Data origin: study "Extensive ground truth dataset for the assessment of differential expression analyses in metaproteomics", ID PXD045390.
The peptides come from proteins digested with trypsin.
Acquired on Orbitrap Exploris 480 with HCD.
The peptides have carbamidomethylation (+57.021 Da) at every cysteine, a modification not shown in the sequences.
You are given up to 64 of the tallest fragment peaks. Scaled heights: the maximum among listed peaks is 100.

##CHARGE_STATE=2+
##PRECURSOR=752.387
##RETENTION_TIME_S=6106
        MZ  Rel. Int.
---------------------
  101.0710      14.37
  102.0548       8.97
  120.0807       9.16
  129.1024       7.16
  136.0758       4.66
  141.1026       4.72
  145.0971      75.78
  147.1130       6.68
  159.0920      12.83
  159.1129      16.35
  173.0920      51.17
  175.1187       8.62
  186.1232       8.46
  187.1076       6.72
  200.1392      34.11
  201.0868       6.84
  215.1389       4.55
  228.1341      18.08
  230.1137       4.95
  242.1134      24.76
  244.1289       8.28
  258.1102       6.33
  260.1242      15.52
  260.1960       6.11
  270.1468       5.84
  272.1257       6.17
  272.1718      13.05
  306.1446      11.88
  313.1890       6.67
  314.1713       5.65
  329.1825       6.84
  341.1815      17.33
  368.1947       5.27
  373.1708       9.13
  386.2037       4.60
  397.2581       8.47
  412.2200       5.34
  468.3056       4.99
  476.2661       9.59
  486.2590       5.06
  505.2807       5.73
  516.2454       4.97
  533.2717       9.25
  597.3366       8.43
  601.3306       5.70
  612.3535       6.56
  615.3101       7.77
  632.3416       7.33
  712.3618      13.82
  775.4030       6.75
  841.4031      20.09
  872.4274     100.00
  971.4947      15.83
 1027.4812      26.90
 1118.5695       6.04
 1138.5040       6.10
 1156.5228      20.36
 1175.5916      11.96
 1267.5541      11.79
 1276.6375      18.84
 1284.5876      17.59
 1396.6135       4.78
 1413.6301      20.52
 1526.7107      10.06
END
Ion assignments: 175.1187 (y1 +R) | 476.2661 (y4 +GMI) | 872.4274 (y8) | 971.4947 (y9 +V) | 486.2590 (y9(2+)) | 1118.5695 (y10 +F) | 1175.5916 (y11 +G) | 1276.6375 (y12 +T) | 228.1341 (b2 +NI) | 329.1825 (b3 +T) | 386.2037 (b4 +G) | 533.2717 (b5 +F) | 632.3416 (b6 +V) | 368.1947 (b4-H2O) | 516.2454 (b5-NH3) | 615.3101 (b6-NH3) | 712.3618 (b7-NH3) | 200.1392 (a2) | 505.2807 (a5) | 306.1446 (int(TGF)) | 120.0807 (immonium F)
Proposed peptide: NITGFVPSPDGMIR
Match confidence: very strong
Modified residues: none
Intensity explained: 37%
Precursor neutral mass: 1502.759 Da
Order not fixed by the main ion series: N1-I2, P7-D10, G11-I13
Likely co-fragmented peptide: TASVTAAELEQEWEDEAHLK (3+), giving 147.1130 (y1) | 173.0920 (b2) | 260.1242 (b3) | 260.1960 (y2) | 397.2581 (y3) | 597.3366 (y5) | 841.4031 (y7) | 1027.4812 (y8) | 1156.5228 (y9) | 1284.5876 (y10) | 1413.6301 (y11) | 1526.7107 (y12)